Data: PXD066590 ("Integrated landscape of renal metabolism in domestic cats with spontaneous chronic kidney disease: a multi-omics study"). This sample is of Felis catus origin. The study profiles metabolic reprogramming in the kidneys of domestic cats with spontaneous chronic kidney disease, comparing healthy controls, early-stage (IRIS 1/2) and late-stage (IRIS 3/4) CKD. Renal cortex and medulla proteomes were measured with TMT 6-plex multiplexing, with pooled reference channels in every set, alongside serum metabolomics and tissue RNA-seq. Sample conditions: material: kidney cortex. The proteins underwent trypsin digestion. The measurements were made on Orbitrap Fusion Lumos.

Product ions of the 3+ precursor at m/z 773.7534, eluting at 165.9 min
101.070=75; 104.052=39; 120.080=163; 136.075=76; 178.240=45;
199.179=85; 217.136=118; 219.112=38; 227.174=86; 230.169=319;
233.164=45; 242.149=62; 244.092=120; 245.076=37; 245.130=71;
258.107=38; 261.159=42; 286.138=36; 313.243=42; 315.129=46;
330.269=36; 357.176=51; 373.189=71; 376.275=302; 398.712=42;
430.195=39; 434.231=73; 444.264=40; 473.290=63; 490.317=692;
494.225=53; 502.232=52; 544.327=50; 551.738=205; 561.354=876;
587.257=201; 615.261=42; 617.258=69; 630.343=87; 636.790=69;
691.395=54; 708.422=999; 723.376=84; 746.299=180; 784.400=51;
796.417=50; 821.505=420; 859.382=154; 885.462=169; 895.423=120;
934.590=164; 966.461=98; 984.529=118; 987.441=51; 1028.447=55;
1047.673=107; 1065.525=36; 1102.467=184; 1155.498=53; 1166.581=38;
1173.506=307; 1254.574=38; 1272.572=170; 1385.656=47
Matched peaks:
m/z 376.275: y1
m/z 490.317: y2
m/z 561.354: y3
m/z 708.422: y4
m/z 821.505: y5
m/z 934.590: y6
m/z 1047.673: y7
m/z 245.130: b2
m/z 373.189: b3
m/z 502.232: b4
m/z 617.258: b5
m/z 746.299: b6
m/z 859.382: b7
m/z 987.441: b8
m/z 1102.467: b9
m/z 1173.506: b10
m/z 1272.572: b11
m/z 1385.656: b12
m/z 473.290: y2-NH3
m/z 544.327: y3-NH3
m/z 691.395: y4-NH3
m/z 1155.498: b10-H2O
m/z 1254.574: b11-H2O
m/z 217.136: a2
m/z 199.179: int. LL-CO
m/z 219.112: int. FA
m/z 227.174: int. LL
m/z 233.164: int. LF-CO
m/z 242.149: int. LQ
m/z 244.092: int. QD
m/z 245.076: int. ED
m/z 258.107: int. QE
m/z 261.159: int. LF
m/z 286.138: int. DAV
m/z 315.129: int. QDA
m/z 357.176: int. LQD
m/z 101.070: imm(Q)
m/z 104.052: imm(M)
m/z 120.080: imm(F)
m/z 230.169: tag ion
Proposed sequence: MLQEDELQDAVLLLFANK(tmt)
Chance of being right: 99%
Elemental formula: C101[13C]4H172N23[15N]O32S
Precursor error: -0.5 ppm
Cleavages seen: 16 of 17